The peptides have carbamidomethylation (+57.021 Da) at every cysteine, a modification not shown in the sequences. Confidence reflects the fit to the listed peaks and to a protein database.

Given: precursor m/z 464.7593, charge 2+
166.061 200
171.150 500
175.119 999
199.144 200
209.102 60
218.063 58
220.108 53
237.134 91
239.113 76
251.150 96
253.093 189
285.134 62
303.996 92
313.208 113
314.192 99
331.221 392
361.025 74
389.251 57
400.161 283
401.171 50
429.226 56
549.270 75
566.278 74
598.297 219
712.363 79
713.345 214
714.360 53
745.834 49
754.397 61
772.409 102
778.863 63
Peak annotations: y1+ 175.119; a2+ 171.150; y2+ 331.221; FHD internal 400.161; b5+ 598.297; y5-NH3+ 713.345; b2+ 199.144; HD internal 253.093; y2-H2O+ 313.208; y2-NH3+ 314.192; y5-H2O+ 712.363; y4-NH3+ 566.278; FH internal 285.134; b6+ 754.397; y3-NH3+ 429.226
Leading candidate: VVFHDRR (80%); else something unlisted (20%)
Observed mass: 927.504 Da

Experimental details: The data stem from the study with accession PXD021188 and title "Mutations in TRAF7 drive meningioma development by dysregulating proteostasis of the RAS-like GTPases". The sample comes from Homo sapiens. Experimental condition: material: primary meningeal cells; extract: tryptic digest, total proteome. Digested with trypsin. Mass spectrometer used: Q Exactive HF.